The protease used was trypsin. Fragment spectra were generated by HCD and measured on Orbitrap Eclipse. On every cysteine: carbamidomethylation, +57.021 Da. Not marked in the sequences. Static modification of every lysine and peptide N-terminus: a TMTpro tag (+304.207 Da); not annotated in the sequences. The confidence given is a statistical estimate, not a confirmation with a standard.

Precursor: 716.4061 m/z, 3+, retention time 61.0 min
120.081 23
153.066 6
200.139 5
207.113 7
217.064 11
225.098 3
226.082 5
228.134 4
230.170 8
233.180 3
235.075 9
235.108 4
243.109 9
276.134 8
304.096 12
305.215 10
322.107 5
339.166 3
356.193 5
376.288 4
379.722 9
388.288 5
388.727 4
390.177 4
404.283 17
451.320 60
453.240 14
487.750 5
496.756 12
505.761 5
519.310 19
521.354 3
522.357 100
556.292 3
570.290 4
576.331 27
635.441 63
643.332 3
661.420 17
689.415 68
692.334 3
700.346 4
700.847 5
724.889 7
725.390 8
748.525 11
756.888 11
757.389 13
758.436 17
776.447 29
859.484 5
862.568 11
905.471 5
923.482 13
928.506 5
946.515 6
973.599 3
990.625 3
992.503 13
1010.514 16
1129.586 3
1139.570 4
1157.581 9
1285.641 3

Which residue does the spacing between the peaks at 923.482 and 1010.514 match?
That is a gap of 87.032, so it matches serine (S) (residue mass 87.032).

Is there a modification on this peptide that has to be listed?
Yes, modified as follows: oxidation on M6.

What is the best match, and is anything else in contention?
VDGISM(+15.99)SFQNLLAK
ID confidence: very strong, 99%

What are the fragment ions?
451.320	y1
522.357	y2
635.441	y3
748.525	y4
862.568	y5
990.625	y6
404.283	b1
519.310	b2
576.331	b3
689.415	b4
776.447	b5
923.482	b6
1010.514	b7
1157.581	b8
1285.641	b9
973.599	y6-NH3
758.436	b5-H2O
859.484	b6-CH4SO
905.471	b6-H2O
946.515	b7-CH4SO
992.503	b7-H2O
1139.570	b8-H2O
376.288	a1
661.420	a4
1129.586	a8
200.139	int NL-CO
207.113	int SF-CO
217.064	int SM(+15.99)-H2O
228.134	int NL
235.075	int SM(+15.99)
235.108	int SF
243.109	int QN
276.134	int FQ
304.096	int SM(+15.99)S-H2O
322.107	int SM(+15.99)S
356.193	int QNL
390.177	int FQN
120.081	F immonium
305.215	intact tag

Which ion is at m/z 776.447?
The ion at m/z 776.447 is b5, corresponding to the first 5 residues (VDGIS), charge 1+.

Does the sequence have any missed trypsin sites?
The peptide contains none.